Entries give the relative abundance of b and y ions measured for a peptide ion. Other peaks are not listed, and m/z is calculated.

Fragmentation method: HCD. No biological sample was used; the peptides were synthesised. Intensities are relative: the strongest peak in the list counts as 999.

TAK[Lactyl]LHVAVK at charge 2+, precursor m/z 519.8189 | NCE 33
147.113 / 805 (y1)
173.092 / 457 (b2)
246.181 / 249 (y2)
312.179 / 27 (b5++)
317.218 / 474 (y3)
361.713 / 70 (b6++)
373.208 / 633 (b3)
397.232 / 90 (b7++)
416.287 / 402 (y4)
433.777 / 658 (y7++)
469.295 / 523 (y8++)
486.292 / 79 (b4)
553.346 / 795 (y5)
623.351 / 418 (b5)
666.430 / 972 (y6)
722.420 / 308 (b6)
793.457 / 441 (b7)
866.546 / 999 (y7)
892.525 / 235 (b8)
937.583 / 155 (y8)

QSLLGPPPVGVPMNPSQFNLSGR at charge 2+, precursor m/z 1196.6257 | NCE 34
175.119 / 147 (y1)
216.098 / 52 (b2)
232.140 / 55 (y2)
319.172 / 37 (y3)
329.182 / 125 (b3)
432.257 / 34 (y4)
546.299 / 51 (y5)
693.368 / 56 (y6)
898.959 / 298 (y17++)
947.486 / 195 (y18++)
1005.511 / 205 (y9)
1119.554 / 58 (y10)
1347.647 / 999 (y12)
1503.737 / 183 (y14)
1699.858 / 172 (y16)
1699.884 / 172 (b17)
1796.911 / 181 (y17)
1893.964 / 57 (y18)
1950.985 / 50 (y19)

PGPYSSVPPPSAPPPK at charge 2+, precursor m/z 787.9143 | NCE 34
147.113 / 77 (y1)
155.081 / 95 (b2)
244.166 / 112 (y2)
252.134 / 61 (b3)
341.218 / 308 (y3)
415.198 / 130 (b4)
438.271 / 915 (y4)
502.230 / 148 (b5)
509.308 / 70 (y5)
589.262 / 40 (b6)
662.351 / 32 (y13++)
688.330 / 83 (b7)
693.393 / 105 (y7)
790.446 / 183 (y8)
887.499 / 999 (y9)
986.567 / 70 (y10)
1073.599 / 51 (y11)
1160.631 / 101 (y12)

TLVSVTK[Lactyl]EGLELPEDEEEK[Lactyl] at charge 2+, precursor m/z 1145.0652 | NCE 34
215.139 / 410 (b2)
314.207 / 90 (b3)
401.239 / 124 (b4)
477.219 / 63 (y3)
606.262 / 145 (y4)
721.289 / 145 (y5)
947.384 / 999 (y7)
1060.468 / 305 (y8)
1189.511 / 164 (y9)
1359.616 / 391 (y11)
1488.659 / 164 (y12)
1688.775 / 50 (y13)
1789.823 / 114 (y14)

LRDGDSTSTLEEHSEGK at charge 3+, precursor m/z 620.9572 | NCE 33
147.113 / 422 (y1)
204.134 / 369 (y2)
270.192 / 47 (b2)
279.138 / 122 (y5++)
322.654 / 29 (b6++)
333.177 / 79 (y3)
343.659 / 40 (y6++)
373.177 / 63 (b7++)
385.219 / 53 (b3)
408.180 / 60 (y7++)
420.209 / 373 (y4)
464.722 / 144 (y8++)
515.246 / 89 (y9++)
557.268 / 911 (y5)
558.762 / 50 (y10++)
588.281 / 56 (b11++)
609.286 / 125 (y11++)
644.300 / 379 (b6)
652.802 / 26 (y12++)
686.310 / 390 (y6)
710.315 / 21 (y13++)
721.331 / 90 (b13++)
745.348 / 341 (b7)
764.847 / 56 (b14++)
796.340 / 60 (y15++)
815.353 / 999 (y7)
832.380 / 302 (b8)
857.879 / 69 (b16++)
928.437 / 484 (y8)
933.427 / 491 (b9)
1029.485 / 218 (y9)
1046.511 / 108 (b10)
1116.517 / 177 (y10)
1175.554 / 126 (b11)
1304.596 / 182 (y12)

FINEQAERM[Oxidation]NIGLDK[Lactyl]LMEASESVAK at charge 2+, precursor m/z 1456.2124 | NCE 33
147.113 / 618 (y1)
218.150 / 256 (y2)
261.160 / 406 (b2)
375.203 / 484 (b3)
504.245 / 826 (b4)
632.304 / 161 (b5)
703.341 / 417 (b6)
832.384 / 999 (b7)

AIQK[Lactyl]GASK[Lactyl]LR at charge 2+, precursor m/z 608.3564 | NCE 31
175.119 / 599 (y1)
185.128 / 216 (b2)
288.203 / 127 (y2)
313.187 / 202 (b3)
323.698 / 2 (y5++)
452.267 / 34 (y7++)
488.319 / 65 (y3)
513.303 / 88 (b4)
516.296 / 117 (y8++)
570.325 / 17 (b5)
572.838 / 14 (y9++)
575.351 / 331 (y4)
641.362 / 6 (b6)
646.388 / 171 (y5)
703.410 / 999 (y6)
903.526 / 558 (y7)
1031.584 / 330 (y8)